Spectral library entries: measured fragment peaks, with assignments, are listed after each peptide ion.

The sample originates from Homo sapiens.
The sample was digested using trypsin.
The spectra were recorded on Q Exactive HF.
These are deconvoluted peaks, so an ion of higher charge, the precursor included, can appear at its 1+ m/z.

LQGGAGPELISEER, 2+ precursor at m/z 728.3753
	147.113 ... 18
	175.118 ... 113 = y1
	180.103 ... 14
	183.113 ... 18
	186.087 ... 60 = int(QG)
	198.089 ... 17
	208.097 ... 63
	214.156 ... 19 = a2
	223.108 ... 16
	225.123 ... 104 = b2-NH3
	227.103 ... 43 = int(PE)
	242.149 ... 187 = b2
	243.108 ... 40 = int(QGG)
	269.125 ... 41
	284.125 ... 30 = int(GPE)
	297.119 ... 45
	299.171 ... 65 = b3
	304.162 ... 123 = y2
	314.144 ... 27 = int(QGGA)
	321.155 ... 18
	340.185 ... 18 = int(PEL)
	346.680 ... 14
	354.140 ... 62
	356.192 ... 17 = b4
	382.209 ... 21
	397.208 ... 21 = int(GPEL)
	399.232 ... 16
	449.212 ... 18
	486.750 ... 46 = y8++
	497.268 ... 15
	520.236 ... 168 = y4
	560.267 ... 15
	599.290 ... 16 = y12-NH3++
	633.320 ... 142 = y5
	645.309 ... 15
	711.345 ... 19
	721.185 ... 22
	746.401 ... 156 = y6
	875.442 ... 32 = y7
	955.480 ... 17 = y8-NH3
	972.498 ... 311 = y8
	1012.489 ... 22 = y9-NH3
	1029.517 ... 460 = y9
	1100.558 ... 73 = y10
	1101.541 ... 36
	1157.577 ... 138 = y11
	1196.564 ... 46
	1214.598 ... 1000 = y12
	1324.649 ... 126 = y13-H2O
	1325.605 ... 40
Certainty: 99%

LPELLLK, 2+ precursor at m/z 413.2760
	147.113 ... 172 = y1
	177.102 ... 38
	183.149 ... 52 = a2
	199.107 ... 98 = int(PE-CO)
	199.180 ... 24 = int(LL-CO)
	211.144 ... 26 = b2
	215.139 ... 23 = int(EL-CO)
	227.102 ... 241 = int(PE)
	227.175 ... 57 = int(LL)
	242.186 ... 20 = y2-H2O
	243.134 ... 62 = int(EL)
	244.132 ... 11
	260.197 ... 149 = y2
	312.190 ... 11 = a3
	338.206 ... 24 = int(ELL-H2O)
	340.186 ... 439 = b3
	340.260 ... 19 = int(LLL)
	356.218 ... 70 = int(ELL)
	373.281 ... 97 = y3
	425.275 ... 136 = a4
	435.257 ... 11 = b4-H2O
	453.270 ... 327 = b4
	469.302 ... 11 = int(ELLL)
	486.365 ... 188 = y4
	521.329 ... 10
	538.360 ... 105 = a5
	566.356 ... 76 = b5
	597.397 ... 49 = y5-H2O
	615.407 ... 230 = y5
	620.369 ... 10
	712.460 ... 1000 = y6
	825.541 ... 23 = parent
Certainty: 95%

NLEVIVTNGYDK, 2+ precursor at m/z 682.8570
	146.262 ... 138
	147.113 ... 202 = y1
	175.118 ... 204
	183.113 ... 316
	185.163 ... 182
	191.689 ... 181
	193.228 ... 146
	200.140 ... 1000 = a2
	211.108 ... 239 = b2-NH3
	218.128 ... 915
	218.153 ... 490
	228.133 ... 725 = b2
	229.119 ... 190 = int(EV)
	249.158 ... 206
	277.154 ... 250
	357.176 ... 717 = b3
	439.221 ... 162 = b4-NH3
	456.242 ... 301 = b4
	470.332 ... 675
	596.265 ... 202 = y5
	604.271 ... 186
	653.590 ... 173
	697.311 ... 656 = y6
	796.380 ... 516 = y7
	909.463 ... 423 = y8
	1008.532 ... 303 = y9
	1137.576 ... 274 = y10
	1138.600 ... 332
Certainty: 99%

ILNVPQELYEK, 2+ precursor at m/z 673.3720
	147.113 ... 48 = y1
	152.070 ... 12
	169.097 ... 51
	175.118 ... 24
	183.113 ... 21
	186.124 ... 215 = int(NV-CO)
	196.860 ... 11
	198.123 ... 21 = int(PQ-CO)
	199.180 ... 468 = a2
	201.122 ... 15
	203.119 ... 14
	211.106 ... 13
	214.119 ... 53 = int(NV)
	217.539 ... 93
	226.118 ... 160 = int(PQ)
	227.175 ... 374 = b2
	228.134 ... 159 = int(LN)
	238.934 ... 11
	258.111 ... 18
	258.144 ... 31 = y2-H2O
	267.114 ... 14
	276.155 ... 50 = y2
	282.180 ... 14
	293.112 ... 18 = int(YE)
	296.198 ... 15
	304.501 ... 24
	327.202 ... 41 = int(LNV)
	337.147 ... 12 = int(PQE-H2O)
	341.218 ... 488 = b3
	355.160 ... 285 = int(PQE)
	355.208 ... 14
	371.187 ... 39
	395.264 ... 24
	406.195 ... 20 = int(ELY)
	412.292 ... 53
	439.218 ... 84 = y3
	440.241 ... 22
	451.219 ... 21
	468.245 ... 229 = int(PQEL)
	552.303 ... 129 = y4
	603.317 ... 81
	631.309 ... 101 = int(PQELY)
	663.331 ... 37 = y5-H2O
	681.347 ... 122 = y5
	732.350 ... 17
	742.335 ... 15
	760.356 ... 74
	761.344 ... 32
	809.394 ... 27 = y6
	871.412 ... 15
	888.437 ... 60 = y7-H2O
	906.455 ... 1000 = y7
	1005.519 ... 101 = y8
	1102.527 ... 20
	1119.571 ... 160 = y9
	1232.630 ... 35
Certainty: 99%

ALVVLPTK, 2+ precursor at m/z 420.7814
	147.113 ... 260 = y1
	150.026 ... 45
	155.045 ... 142
	156.076 ... 51
	157.133 ... 752 = a2
	158.092 ... 76
	161.128 ... 64
	171.113 ... 62
	171.149 ... 71
	172.071 ... 138
	173.129 ... 136
	175.119 ... 489
	183.148 ... 68
	185.128 ... 406 = b2
	185.165 ... 134
	191.118 ... 146
	197.128 ... 57
	199.108 ... 81
	199.144 ... 148
	199.180 ... 72
	201.123 ... 62
	204.133 ... 46
	207.114 ... 50
	211.106 ... 45
	211.144 ... 62
	213.160 ... 65
	214.082 ... 87
	218.099 ... 177
	218.128 ... 135
	218.148 ... 83
	233.164 ... 100
	235.109 ... 52
	241.092 ... 215
	242.078 ... 52
	248.160 ... 69 = y2
	249.159 ... 97
	251.149 ... 76
	276.155 ... 94
	288.135 ... 75
	288.201 ... 62
	305.160 ... 66
	308.170 ... 59
	312.227 ... 45 = int(LVV)
	321.153 ... 45
	322.188 ... 245
	327.165 ... 108
	327.204 ... 84 = y3-H2O
	345.213 ... 1000 = y3
	440.283 ... 65 = y4-H2O
	452.227 ... 77
	458.296 ... 255 = y4
	469.254 ... 706
	479.246 ... 51
	515.561 ... 43
	557.364 ... 165 = y5
	580.308 ... 82
	582.339 ... 150
	656.437 ... 290 = y6
	669.370 ... 310
	679.349 ... 51
	801.399 ... 119
Certainty: 99%

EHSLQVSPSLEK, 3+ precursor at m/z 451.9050
	147.113 ... 415 = y1
	157.097 ... 218
	158.093 ... 248
	159.077 ... 155
	166.062 ... 184
	166.086 ... 271
	167.082 ... 281
	173.092 ... 126
	173.129 ... 679
	175.120 ... 921
	185.092 ... 244
	187.144 ... 196
	195.077 ... 184
	197.128 ... 177
	199.181 ... 298
	201.124 ... 347
	203.102 ... 194
	213.087 ... 262
	215.140 ... 265
	218.124 ... 438
	218.149 ... 437
	218.168 ... 179
	225.098 ... 129
	231.097 ... 193
	233.165 ... 168
	237.121 ... 141
	240.134 ... 206
	241.082 ... 212
	267.108 ... 223 = b2
	274.188 ... 252
	280.166 ... 143
	285.134 ... 182
	298.141 ... 135 = b5++
	306.160 ... 277
	312.130 ... 162
	317.192 ... 187
	336.129 ... 281 = b3-H2O
	354.138 ... 127 = b3
	381.169 ... 154
	395.188 ... 150
	399.177 ... 396
	416.266 ... 144
	435.201 ... 158
	446.232 ... 283 = parent-NH3+++
	447.197 ... 143
	447.700 ... 210
	449.214 ... 177 = b4-H2O
	476.273 ... 280 = y4
	482.238 ... 542
	484.247 ... 150
	528.193 ... 149
	562.240 ... 218
	573.325 ... 575 = y5
	577.275 ... 145 = b5-H2O
	582.271 ... 726
	595.283 ... 335 = b5
	597.260 ... 264
	660.355 ... 136 = y6
	694.329 ... 314
	699.447 ... 310
	700.438 ... 243
	719.332 ... 1000
	774.339 ... 144
	893.403 ... 206
Certainty: 99%